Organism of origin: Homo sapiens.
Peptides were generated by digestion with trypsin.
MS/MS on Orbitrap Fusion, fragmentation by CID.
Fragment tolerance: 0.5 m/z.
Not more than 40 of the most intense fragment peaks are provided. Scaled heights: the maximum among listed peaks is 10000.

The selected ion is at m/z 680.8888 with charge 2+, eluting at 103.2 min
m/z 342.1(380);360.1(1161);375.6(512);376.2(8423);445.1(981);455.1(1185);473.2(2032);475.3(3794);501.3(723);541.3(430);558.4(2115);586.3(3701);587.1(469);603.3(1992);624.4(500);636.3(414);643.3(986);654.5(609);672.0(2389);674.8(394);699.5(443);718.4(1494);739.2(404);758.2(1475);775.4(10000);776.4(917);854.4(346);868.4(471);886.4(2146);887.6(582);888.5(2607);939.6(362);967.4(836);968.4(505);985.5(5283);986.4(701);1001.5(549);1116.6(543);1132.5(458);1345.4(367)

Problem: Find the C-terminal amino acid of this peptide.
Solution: Residue: lysine (K).

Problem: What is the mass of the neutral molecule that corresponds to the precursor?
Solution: From (m/z − 1.00728) × 2 we get 1359.763 Da.

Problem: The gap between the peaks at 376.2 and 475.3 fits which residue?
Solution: Spacing 99.1 -> valine (V), residue mass 99.1.

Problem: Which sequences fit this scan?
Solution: IMDLLGDQVK[TMT6plex] (99%)

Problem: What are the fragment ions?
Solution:
y(5): 775.4
y(1): 376.2
b(9): 985.5
y(2): 475.3
b(5): 586.3
y(6): 888.5
prec-H2O^2+: 672.0
b(8): 886.4
b(4): 473.2
y(3): 603.3
y(4): 718.4
b(7): 758.2
b(4)-H2O: 455.1
b(3): 360.1
b(6): 643.3
y(6)^2+ or a(4): 445.1
y(5) 13C: 776.4
b(9)-H2O: 967.4
y(7)^2+: 501.3
b(9) 13C: 986.4
y(7): 1001.5
y(8): 1116.6
y(9)^2+: 624.4
b(8)-H2O: 868.4
b(5) 13C: 587.1
b(3)-H2O: 342.1

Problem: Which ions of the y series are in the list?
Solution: y1, y2, y3, y4, y5, y6, y7, y8 and y9.